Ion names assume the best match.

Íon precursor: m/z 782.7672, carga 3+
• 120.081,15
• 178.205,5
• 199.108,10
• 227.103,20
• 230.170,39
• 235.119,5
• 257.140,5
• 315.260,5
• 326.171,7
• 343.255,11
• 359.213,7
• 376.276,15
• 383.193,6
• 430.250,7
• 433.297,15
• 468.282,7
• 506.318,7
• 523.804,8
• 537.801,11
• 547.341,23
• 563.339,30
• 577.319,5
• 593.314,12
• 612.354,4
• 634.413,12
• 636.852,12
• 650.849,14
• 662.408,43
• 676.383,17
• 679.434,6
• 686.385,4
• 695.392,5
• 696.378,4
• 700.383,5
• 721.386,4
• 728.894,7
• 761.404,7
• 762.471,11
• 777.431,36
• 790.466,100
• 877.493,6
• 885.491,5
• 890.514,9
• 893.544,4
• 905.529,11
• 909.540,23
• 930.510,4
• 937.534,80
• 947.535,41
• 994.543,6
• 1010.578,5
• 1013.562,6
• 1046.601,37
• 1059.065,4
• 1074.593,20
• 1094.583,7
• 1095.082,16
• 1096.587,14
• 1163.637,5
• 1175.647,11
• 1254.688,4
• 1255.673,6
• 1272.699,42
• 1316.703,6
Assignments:
790.466: b5+
937.534: b6+
662.408: b4+
1272.699: y10+
947.535: y7+
230.170: whole tag
1046.601: y8+
777.431: y5+
563.339: b3+
909.540: a6+
547.341: y3+
227.103: int PE
1074.593: b7+
676.383: y4+
376.276: y1+
433.297: y2+
120.081: imm F
650.849: b9++
634.413: a4+
636.852: y10++
343.255: b1+
537.801: b7++
762.471: a5+
1175.647: y9+
199.108: int PE-CO
890.514: y6+
523.804: y8++
326.171: int PEV
728.894: b11++
506.318: b2+
383.193: int PEVG
1255.673: y10-NH3+
315.260: a1+
577.319: b8-H2O++
700.383: b10++
235.119: int HP
1254.688: y10-H2O+
930.510: y7-NH3+
696.378: y11-H2O++
Match: (tmt)-LYGVQFHPEVGLTENGK(tmt)
Confidence: 99%
Other possibilities: none
Modified residues: a TMT 6/10/11-plex tag on the N-terminus and a TMT 6/10/11-plex tag on K17 | Elemental formula: C102[13C]8H170N24[15N]2O30 | Calculated mass: 2345.2785 Da | Precursor mass error: +0.5 ppm | From protein: GMP synthase [glutamine-hydrolyzing] (Gmps, Q3THK7) | Residues: 184-200 | Taxon: Mus musculus | Precursor neutral mass: 2345.280 Da | Residues the ladder does not order: none

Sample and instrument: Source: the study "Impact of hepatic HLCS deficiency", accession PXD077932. The sample derives from Mus musculus. Study of how liver-specific loss of the biotin ligase Hlcs, which removes all biotin-dependent carboxylation, changes the liver proteome. Livers of 24 h fasted Hlcs floxed mice injected with eGFP (control) or iCre virus were pooled in one TMT 10-plex set and fractionated into 24 fractions. Experimental condition: run type: fraction series; material: liver; genotype: Hlcs floxed; time: 24 h fasted; tmt mix: eGFP-injected control and iCre-injected Hlcs liver knockout; fraction: 9. Digestion of the proteins employed trypsin. Note that the data were acquired on Orbitrap Fusion Lumos with HCD fragmentation.